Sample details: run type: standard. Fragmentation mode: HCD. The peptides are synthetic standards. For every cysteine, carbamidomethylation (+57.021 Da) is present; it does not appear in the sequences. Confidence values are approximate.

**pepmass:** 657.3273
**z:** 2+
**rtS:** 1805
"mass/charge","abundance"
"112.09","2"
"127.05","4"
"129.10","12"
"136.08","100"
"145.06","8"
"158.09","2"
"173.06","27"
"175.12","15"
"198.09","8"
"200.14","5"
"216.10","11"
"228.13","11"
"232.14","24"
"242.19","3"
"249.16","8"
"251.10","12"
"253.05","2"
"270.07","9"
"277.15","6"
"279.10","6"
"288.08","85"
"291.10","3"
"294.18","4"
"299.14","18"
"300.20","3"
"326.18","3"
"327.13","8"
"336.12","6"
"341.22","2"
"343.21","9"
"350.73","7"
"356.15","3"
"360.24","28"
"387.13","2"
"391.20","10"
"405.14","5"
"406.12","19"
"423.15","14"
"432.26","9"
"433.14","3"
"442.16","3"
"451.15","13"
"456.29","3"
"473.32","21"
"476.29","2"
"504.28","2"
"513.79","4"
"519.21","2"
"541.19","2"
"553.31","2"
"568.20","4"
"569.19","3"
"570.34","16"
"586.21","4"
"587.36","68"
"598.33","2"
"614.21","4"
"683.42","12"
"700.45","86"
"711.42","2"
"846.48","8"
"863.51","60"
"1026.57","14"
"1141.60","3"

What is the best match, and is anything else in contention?
* DGDYYLNIKGR	high, 99%

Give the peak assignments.
y(1) 175.12; y(2) 232.14; y(3) 360.24; y(4) 473.32; y(5) 587.36; y(5)++ 294.18; y(6) 700.45; y(6)++ 350.73; y(7) 863.51; y(7)++ 432.26; y(8) 1026.57; y(8)++ 513.79; y(9) 1141.60; b(2) 173.06; b(3) 288.08; b(4) 451.15; b(5) 614.21; y(1)-NH3 158.09; y(3)-NH3 343.21; y(4)-NH3 456.29; y(5)-NH3 570.34; y(6)-NH3 683.42; y(7)-NH3 846.48; b(3)-H2O 270.07; b(4)-H2O 433.14; a(2) 145.06; a(4) 423.15; a(5) 586.21; int(LN-CO) 200.14; int(LN) 228.13; int(IK) 242.19; int(YL-CO) 249.16; int(DY-CO) 251.10; int(YL) 277.15; int(DY) 279.10; int(YY-CO) 299.14; int(YY) 327.13; int(GDY) 336.12; int(LNI) 341.22; int(YLN) 391.20; int(DYY) 442.16; int(YLNI) 504.28; imm(R-NH3) 112.09; imm(Y) 136.08

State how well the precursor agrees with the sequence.
Calculated m/z: 657.3279; error: -0.9 ppm.